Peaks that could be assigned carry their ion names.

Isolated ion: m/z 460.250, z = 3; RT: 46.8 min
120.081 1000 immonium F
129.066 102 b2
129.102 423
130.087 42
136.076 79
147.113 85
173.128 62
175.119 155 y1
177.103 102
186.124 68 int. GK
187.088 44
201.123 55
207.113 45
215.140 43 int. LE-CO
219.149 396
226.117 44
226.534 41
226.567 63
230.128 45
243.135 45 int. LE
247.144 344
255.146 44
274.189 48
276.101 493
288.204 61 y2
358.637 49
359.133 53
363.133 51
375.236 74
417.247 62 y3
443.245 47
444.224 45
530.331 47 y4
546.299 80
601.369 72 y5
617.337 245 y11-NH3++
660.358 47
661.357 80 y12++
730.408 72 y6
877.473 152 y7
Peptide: GASTGKFEALELR [0.99]
Chemical formula: C60H99N17O20
Backbone bonds with an ion: 9 of 12
From protein: Enolase (eno, H9UEN1)
Peptide ends: one end was not made by the enzyme

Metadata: The sample analysed here came from Fervidobacterium pennivorans DSM 9078. Recorded for this sample: strain: DSM 9078; genome: CP003260. Peptides were generated by digestion with trypsin. Note that the instrument was Orbitrap Exploris 480.